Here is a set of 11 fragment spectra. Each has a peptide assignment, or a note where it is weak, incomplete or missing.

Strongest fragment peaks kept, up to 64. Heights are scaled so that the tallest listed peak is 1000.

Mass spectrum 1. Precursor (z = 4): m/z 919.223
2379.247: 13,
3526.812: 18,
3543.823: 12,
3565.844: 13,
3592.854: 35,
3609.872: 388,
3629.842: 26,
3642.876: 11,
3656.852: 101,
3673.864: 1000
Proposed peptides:
#1 GSPARSSTPLHSPSPIRVHTVVDRPQQPM(ox)THRE, uncertain, 60%
#2 another sequence or form, uncertain, 40%
Neutral mass: 3672.863 Da
Ion assignments:
parent: 3673.86
b_32: 3526.81
b_23: 2379.25

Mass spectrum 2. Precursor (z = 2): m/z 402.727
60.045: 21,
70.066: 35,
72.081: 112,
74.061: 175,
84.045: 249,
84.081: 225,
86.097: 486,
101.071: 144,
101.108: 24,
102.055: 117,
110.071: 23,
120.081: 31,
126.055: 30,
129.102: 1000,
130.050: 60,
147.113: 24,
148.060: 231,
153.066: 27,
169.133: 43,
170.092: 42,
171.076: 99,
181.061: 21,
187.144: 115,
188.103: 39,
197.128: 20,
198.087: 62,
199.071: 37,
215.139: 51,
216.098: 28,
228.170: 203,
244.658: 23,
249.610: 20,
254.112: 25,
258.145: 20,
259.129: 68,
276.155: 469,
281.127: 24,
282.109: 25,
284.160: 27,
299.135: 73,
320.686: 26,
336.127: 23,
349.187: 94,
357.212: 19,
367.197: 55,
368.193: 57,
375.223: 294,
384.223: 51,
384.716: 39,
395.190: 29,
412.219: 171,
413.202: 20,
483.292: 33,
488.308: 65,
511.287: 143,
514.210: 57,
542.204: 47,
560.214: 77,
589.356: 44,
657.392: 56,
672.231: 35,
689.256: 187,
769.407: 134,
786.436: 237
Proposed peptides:
#1 QSTIVKE, secure, 99%
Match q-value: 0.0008 | Neutral mass: 803.439 Da
Ion assignments:
imm L/I: 86.10
y_2: 276.16
y_3: 375.22
imm E-H2O: 84.05
y_1: 148.06
imm K-NH3: 84.08
internal VK: 228.17
imm T: 74.06
b_4-H2O: 412.22
a_1: 101.07
b_5-H2O: 511.29
imm E: 102.06
internal TI-CO: 187.14
imm V: 72.08
b_3-H2O: 299.14
y_2-NH3: 259.13
y_4: 488.31
b_2-H2O: 198.09
y_1-H2O: 130.05
b_6: 657.39
internal TI: 215.14
y_5: 589.36
a_2: 188.10
b_2-NH3: 199.07
b_2: 216.10
b_6-NH3++: 320.69
imm K: 101.11
y_4++: 244.66
imm S: 60.05
y_2-H2O: 258.15
b_4-NH3: 413.20
internal TI-H2O: 197.13
y_3-H2O: 357.21

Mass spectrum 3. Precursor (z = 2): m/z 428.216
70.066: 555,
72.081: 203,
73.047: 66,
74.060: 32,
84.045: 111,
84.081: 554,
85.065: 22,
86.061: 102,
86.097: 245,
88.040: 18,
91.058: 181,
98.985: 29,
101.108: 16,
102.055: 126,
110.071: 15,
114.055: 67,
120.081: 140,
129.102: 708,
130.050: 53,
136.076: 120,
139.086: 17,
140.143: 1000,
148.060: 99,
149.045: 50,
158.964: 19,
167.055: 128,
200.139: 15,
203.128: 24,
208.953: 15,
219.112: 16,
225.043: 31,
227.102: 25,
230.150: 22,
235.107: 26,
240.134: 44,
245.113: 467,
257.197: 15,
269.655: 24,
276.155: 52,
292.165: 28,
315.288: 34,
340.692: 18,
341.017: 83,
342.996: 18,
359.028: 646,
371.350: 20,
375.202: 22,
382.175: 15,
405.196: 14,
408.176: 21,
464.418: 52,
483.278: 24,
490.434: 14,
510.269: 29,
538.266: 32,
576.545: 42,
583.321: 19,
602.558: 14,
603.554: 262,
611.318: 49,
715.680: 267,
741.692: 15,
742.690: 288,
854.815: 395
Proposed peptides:
#1 TKAFYPE, probable, 95%
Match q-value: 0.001 | Neutral mass: 854.417 Da
Ion assignments:
imm P: 70.07
imm K-NH3: 84.08
y_2: 245.11
imm F: 120.08
imm E: 102.06
imm Y: 136.08
imm E-H2O: 84.05
y_1: 148.06
y_1-H2O: 130.05
b_5: 611.32
a_1: 74.06
internal KAFY: 510.27
y_2-H2O: 227.10
b_2: 230.15
y_3: 408.18
a_5: 583.32
imm K: 101.11
internal AFY: 382.18

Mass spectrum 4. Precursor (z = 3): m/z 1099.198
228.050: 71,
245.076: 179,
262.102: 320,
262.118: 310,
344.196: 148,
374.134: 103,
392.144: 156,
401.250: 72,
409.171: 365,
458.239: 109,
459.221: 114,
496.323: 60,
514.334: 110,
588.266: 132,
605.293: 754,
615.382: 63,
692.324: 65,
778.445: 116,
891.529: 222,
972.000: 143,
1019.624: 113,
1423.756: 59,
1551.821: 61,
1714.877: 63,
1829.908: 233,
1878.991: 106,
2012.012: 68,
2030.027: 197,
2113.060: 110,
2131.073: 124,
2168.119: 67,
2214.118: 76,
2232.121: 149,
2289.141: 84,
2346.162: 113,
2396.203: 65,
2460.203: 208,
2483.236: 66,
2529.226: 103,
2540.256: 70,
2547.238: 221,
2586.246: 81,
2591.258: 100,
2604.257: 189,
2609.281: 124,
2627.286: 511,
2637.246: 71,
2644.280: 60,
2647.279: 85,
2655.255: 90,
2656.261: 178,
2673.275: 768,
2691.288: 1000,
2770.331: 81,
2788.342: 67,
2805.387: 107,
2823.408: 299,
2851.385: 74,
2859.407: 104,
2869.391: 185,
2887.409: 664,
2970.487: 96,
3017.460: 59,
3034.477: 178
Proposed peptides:
#1 SKGKITYLKGEAM(ox)QYDLSTTGGNSGSPVFNE, secure, 99%
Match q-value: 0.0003 | Neutral mass: 3294.572 Da
Ion assignments:
b_26: 2691.29
b_26-H2O: 2673.28
y_5: 605.29
b_28: 2887.41
b_26-CH4SO: 2627.29
y_3: 409.17
y_2: 262.10
internal FN: 262.12
b_28-CH4SO: 2823.41
b_16: 1829.91
b_8: 891.53
b_24: 2547.24
b_23: 2460.20
b_18: 2030.03
b_25: 2604.26
b_28-H2O: 2869.39
y_2-NH3: 245.08
b_29: 3034.48
y_3-NH3: 392.14
b_20: 2232.12
internal PVF: 344.20
b_17++: 972.00
y_5-NH3: 588.27
b_19: 2131.07
b_7: 778.45
b_9: 1019.62
b_22: 2346.16
b_5: 514.33
b_19-H2O: 2113.06
internal PVFN: 458.24
b_17-CH4SO: 1878.99
a_28: 2859.41
b_24-H2O: 2529.23
b_29-CH4SO: 2970.49
b_21: 2289.14
b_27-H2O: 2770.33
b_25-H2O: 2586.25
b_20-H2O: 2214.12
b_4: 401.25
b_25-CH4SO: 2540.26
b_18-H2O: 2012.01
b_20-CH4SO: 2168.12
b_27: 2788.34
b_24-CH4SO: 2483.24
b_23-CH4SO: 2396.20
y_6: 692.32
b_6: 615.38
b_15: 1714.88
b_14: 1551.82
b_5-H2O: 496.32
b_29-NH3: 3017.46
b_13: 1423.76

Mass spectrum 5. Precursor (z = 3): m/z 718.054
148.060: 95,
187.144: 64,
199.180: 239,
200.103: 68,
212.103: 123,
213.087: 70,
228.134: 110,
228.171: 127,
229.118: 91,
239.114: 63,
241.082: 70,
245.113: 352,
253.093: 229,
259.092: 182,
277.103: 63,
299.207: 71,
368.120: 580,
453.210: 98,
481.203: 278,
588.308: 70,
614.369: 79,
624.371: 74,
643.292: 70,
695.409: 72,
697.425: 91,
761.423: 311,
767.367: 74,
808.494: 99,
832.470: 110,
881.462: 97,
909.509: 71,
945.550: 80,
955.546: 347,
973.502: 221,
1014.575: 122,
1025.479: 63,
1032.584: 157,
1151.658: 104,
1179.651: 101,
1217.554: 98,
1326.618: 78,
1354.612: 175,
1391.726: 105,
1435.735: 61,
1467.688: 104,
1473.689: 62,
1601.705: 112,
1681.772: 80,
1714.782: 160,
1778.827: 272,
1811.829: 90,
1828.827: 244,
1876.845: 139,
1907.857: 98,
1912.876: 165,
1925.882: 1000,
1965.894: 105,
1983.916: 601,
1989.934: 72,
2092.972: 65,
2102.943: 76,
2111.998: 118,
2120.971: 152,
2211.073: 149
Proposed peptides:
#1 TLQRIYGISFPDPKM(ox)LKE, probable, 90%
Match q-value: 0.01 | Neutral mass: 2151.140 Da
Ion assignments:
y_6: 761.42
y_8: 973.50
b_9: 1032.58
b_9-H2O: 1014.58
b_7: 832.47
b_12: 1391.73
a_10: 1151.66
b_10: 1179.65
y_1: 148.06
y_6-CH4SO: 697.43
b_8: 945.55
y_8-CH4SO: 909.51
a_2: 187.14

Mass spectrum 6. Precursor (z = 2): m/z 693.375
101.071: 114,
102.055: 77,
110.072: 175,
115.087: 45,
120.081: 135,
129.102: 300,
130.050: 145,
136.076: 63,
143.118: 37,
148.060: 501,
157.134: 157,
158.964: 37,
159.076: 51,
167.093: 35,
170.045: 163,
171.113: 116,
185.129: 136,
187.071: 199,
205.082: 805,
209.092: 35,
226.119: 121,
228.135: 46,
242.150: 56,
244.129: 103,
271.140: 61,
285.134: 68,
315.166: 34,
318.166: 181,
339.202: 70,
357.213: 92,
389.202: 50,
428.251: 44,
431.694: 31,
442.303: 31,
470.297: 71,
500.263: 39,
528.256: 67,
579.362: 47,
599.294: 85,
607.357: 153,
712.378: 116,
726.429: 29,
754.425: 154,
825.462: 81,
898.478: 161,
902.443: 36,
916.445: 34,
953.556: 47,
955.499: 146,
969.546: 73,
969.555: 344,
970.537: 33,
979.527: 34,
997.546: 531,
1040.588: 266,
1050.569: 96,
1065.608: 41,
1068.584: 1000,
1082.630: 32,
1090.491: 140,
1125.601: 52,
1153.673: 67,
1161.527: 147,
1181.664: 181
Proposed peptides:
#1 DKLIHFSGVALGE, secure, 99%
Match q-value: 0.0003 | Neutral mass: 1384.735 Da
Ion assignments:
b_10: 1068.58
y_2: 205.08
b_9: 997.55
y_1: 148.06
a_9: 969.56
a_10: 1040.59
y_2-H2O: 187.07
y_3: 318.17
b_11: 1181.66
imm H: 110.07
b_8: 898.48
internal AL-CO: 157.13
b_6: 754.43
b_5: 607.36
y_1-H2O: 130.05
internal AL: 185.13
imm F: 120.08
b_2-H2O: 226.12
internal VA: 171.11
b_2: 244.13
b_10-H2O: 1050.57
b_3: 357.21
imm E: 102.06
b_4: 470.30
b_3-H2O: 339.20
internal HF: 285.13
a_11: 1153.67
internal ALG: 242.15
y_4: 389.20
a_5: 579.36
internal GVA: 228.14
internal VA-CO: 143.12
internal SGVA: 315.17
b_9-H2O: 979.53
y_9: 916.45
a_4: 442.30
a_6: 726.43

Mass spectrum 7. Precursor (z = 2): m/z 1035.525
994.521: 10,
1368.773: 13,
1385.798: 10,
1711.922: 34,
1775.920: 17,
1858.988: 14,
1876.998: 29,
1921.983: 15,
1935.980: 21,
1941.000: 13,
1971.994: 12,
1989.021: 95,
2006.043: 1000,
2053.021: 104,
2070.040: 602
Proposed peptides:
#1 KGLYRRGEAQLLM(ox)NEFE, uncertain, 60%
#2 another sequence or form, uncertain, 40%
Neutral mass: 2069.035 Da
Ion assignments:
parent: 2070.04
b_15-CH4SO: 1711.92
b_15: 1775.92
b_16-CH4SO: 1858.99
b_12-NH3: 1368.77
b_12: 1385.80

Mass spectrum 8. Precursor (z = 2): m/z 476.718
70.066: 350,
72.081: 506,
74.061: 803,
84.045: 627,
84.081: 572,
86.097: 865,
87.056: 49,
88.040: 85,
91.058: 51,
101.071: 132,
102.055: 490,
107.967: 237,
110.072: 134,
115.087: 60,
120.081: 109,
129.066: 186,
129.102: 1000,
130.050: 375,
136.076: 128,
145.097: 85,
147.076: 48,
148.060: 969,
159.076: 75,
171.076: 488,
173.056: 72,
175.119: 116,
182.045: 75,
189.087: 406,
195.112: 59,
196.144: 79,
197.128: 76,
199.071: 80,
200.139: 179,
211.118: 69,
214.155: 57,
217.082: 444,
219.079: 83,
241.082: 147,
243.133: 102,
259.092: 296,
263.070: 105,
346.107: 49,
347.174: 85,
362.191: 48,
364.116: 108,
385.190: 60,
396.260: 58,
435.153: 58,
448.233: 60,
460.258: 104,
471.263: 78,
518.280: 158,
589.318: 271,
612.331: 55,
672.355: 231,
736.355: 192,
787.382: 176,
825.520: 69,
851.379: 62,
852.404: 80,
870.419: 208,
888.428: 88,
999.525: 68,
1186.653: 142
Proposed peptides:
#1 TDM(ox)AKLEE, secure, 99%
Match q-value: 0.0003 | Neutral mass: 951.421 Da
Ion assignments:
y_1: 148.06
imm L/I: 86.10
a_1: 74.06
imm E-H2O: 84.05
imm K-NH3: 84.08
imm E: 102.06
b_2: 217.08
a_2: 189.09
y_1-H2O: 130.05
y_2-H2O: 259.09
y_5: 589.32
y_6-CH4SO: 672.36
y_6: 736.36
y_7-CH4SO: 787.38
y_4: 518.28
b_3: 364.12
internal M(ox)AKL: 460.26
imm D: 88.04
internal M(ox)AK: 347.17
b_2-H2O: 199.07
y_7: 851.38
b_4: 435.15
b_6-CH4SO: 612.33
b_3-H2O: 346.11

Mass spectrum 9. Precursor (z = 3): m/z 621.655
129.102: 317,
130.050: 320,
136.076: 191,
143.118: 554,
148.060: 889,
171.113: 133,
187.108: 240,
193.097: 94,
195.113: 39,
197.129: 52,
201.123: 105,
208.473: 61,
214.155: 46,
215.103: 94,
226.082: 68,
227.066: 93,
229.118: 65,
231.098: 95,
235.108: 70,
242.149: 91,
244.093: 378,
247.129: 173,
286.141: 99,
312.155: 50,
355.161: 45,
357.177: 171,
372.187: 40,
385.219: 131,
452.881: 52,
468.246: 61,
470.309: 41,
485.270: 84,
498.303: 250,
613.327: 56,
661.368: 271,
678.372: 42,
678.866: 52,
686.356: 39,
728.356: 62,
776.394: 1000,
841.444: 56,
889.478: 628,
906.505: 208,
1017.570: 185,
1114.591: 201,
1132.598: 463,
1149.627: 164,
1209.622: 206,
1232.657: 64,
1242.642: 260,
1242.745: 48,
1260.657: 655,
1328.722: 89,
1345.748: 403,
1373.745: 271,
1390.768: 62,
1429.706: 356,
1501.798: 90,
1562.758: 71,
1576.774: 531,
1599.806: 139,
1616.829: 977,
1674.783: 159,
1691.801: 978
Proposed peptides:
#1 LRDIYDLKDQIQDVE, secure, 99%
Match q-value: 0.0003 | Neutral mass: 1861.943 Da
Ion assignments:
b_6: 776.39
b_13: 1616.83
y_1: 148.06
b_10: 1260.66
b_7: 889.48
b_9: 1132.60
a_11: 1345.75
internal DQ: 244.09
y_1-H2O: 130.05
b_5: 661.37
b_11: 1373.75
b_10-H2O: 1242.64
b_4: 498.30
internal DV-CO: 187.11
b_9-H2O: 1114.59
imm Y: 136.08
b_8: 1017.57
y_2: 247.13
internal DQI: 357.18
b_13-NH3: 1599.81
b_3: 385.22
internal DV: 215.10
internal QI: 242.15
b_12: 1501.80
internal LKDQ: 485.27
y_2-H2O: 229.12
a_10: 1232.66
b_11-NH3++: 678.87
internal QI-CO: 214.16
b_11-H2O++: 678.37
a_4: 470.31
internal KDQ: 372.19

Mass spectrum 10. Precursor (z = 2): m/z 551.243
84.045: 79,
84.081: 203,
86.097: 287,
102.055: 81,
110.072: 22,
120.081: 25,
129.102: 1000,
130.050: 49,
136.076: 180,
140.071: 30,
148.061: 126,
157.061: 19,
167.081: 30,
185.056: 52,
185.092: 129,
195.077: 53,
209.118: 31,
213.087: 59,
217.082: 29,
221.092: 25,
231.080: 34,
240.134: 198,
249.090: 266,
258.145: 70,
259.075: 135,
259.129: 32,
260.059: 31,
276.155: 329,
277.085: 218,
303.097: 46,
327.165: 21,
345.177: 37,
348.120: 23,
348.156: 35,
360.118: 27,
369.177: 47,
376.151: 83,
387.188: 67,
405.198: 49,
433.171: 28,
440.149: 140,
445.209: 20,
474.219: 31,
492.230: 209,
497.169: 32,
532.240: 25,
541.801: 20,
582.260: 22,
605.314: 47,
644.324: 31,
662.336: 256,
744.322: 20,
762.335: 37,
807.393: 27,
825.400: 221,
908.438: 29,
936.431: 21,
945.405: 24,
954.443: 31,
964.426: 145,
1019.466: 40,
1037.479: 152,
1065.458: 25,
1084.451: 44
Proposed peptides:
#1 M(ox)EYGLSEKE, secure, 99%
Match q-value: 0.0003 | Neutral mass: 1100.471 Da
Ion assignments:
y_2: 276.16
imm L/I: 86.10
a_2: 249.09
y_6: 662.34
y_7: 825.40
b_2: 277.09
y_4: 492.23
imm K-NH3: 84.08
imm Y: 136.08
b_3: 440.15
b_2-H2O: 259.08
y_1: 148.06
b_3-CH4SO: 376.15
imm E: 102.06
imm E-H2O: 84.05
y_2-H2O: 258.15
y_3-H2O: 387.19
b_2-CH4SO: 213.09
y_1-H2O: 130.05
y_3: 405.20
y_5: 605.31
internal SEK: 345.18
b_7-CH4SO: 762.34
y_2-NH3: 259.13
b_4: 497.17
y_6-H2O: 644.32
y_8: 954.44
y_4-H2O: 474.22
internal SE: 217.08
b_4-CH4SO: 433.17
y_7-H2O: 807.39
internal YG: 221.09
internal SEK-H2O: 327.17

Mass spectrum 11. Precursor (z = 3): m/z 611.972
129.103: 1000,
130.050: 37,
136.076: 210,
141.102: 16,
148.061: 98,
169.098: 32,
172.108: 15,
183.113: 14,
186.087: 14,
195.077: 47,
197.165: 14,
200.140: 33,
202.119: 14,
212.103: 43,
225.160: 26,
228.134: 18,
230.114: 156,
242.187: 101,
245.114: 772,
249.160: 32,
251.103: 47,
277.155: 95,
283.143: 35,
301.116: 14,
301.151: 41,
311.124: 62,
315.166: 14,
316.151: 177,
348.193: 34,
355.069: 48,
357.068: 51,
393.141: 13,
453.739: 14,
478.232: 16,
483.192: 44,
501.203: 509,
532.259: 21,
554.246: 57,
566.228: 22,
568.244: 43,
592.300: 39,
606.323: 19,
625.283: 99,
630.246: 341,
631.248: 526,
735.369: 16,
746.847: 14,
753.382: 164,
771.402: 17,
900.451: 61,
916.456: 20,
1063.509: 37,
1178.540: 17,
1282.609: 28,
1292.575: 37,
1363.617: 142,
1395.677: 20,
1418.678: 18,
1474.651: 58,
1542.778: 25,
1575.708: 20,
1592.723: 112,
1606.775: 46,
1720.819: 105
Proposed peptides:
#1 LKTQANDYFKAKDYE, secure, 99%
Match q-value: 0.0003 | Neutral mass: 1832.894 Da
Ion assignments:
imm Y: 136.08
y_6: 753.38
y_11: 1363.62
y_13: 1592.72
y_14: 1720.82
b_2: 242.19
y_5: 625.28
y_1: 148.06
y_2: 311.12
y_7: 900.45
y_12-NH3: 1474.65
y_4: 554.25
internal TQA: 301.15
y_1-H2O: 130.05
y_10: 1292.58
y_8: 1063.51
internal TQA-H2O: 283.14
b_2-NH3: 225.16
y_8++: 532.26
y_13-NH3: 1575.71
b_8-H2O: 916.46
b_7: 771.40
y_9: 1178.54
y_6-H2O: 735.37
internal AKDY: 478.23
internal AKD: 315.17
internal AND: 301.12
internal NDY: 393.14

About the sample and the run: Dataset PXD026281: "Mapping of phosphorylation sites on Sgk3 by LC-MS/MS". The sample was taken from Homo sapiens. The study maps phosphorylation sites on recombinant human Sgk3 kinase purified from two expression hosts, insect Sf9 cells and human HEK 293T cells, to check stimulation loop, turn motif and hydrophobic motif phosphorylation. Each purified protein was digested with GluC and analysed by LC-MS/MS. The proteins had been digested by Glu-C. Spectra were acquired on Q Exactive. Fragment m/z values are singly charged equivalents where a charge could be assigned, and as recorded otherwise.